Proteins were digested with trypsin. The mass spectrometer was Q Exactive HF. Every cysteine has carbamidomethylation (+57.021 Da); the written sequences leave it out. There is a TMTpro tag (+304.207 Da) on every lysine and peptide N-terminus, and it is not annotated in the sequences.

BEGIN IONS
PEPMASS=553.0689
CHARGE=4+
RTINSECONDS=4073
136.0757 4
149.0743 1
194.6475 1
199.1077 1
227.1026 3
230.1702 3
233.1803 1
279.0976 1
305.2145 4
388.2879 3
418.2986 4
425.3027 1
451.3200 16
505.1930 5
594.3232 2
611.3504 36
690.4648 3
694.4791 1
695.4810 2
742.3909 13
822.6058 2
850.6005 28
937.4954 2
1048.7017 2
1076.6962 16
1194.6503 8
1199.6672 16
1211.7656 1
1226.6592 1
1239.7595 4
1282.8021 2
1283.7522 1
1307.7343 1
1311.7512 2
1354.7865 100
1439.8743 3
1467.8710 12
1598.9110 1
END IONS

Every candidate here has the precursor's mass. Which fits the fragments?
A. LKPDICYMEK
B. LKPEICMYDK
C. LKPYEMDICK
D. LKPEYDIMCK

D, i.e. LKPEYDIMCK. Ion types: b and y; matched: 3 for A, 4 for B, 6 for C and 10 for D.

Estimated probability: 0.99
Fragment annotation:
* 136.0757 = imm. Y
* 199.1077 = PE-CO internal
* 227.1026 = PE internal
* 279.0976 = YD internal
* 305.2145 = intact tag
* 418.2986 = b_1
* 451.3200 = y_1
* 505.1930 = PEYD internal
* 594.3232 = y_2-NH3
* 611.3504 = y_2
* 742.3909 = y_3
* 822.6058 = a_2
* 850.6005 = b_2
* 1048.7017 = a_4
* 1076.6962 = b_4
* 1211.7656 = a_5
* 1239.7595 = b_5
* 1354.7865 = b_6
* 1439.8743 = a_7
* 1467.8710 = b_7
* 1598.9110 = b_8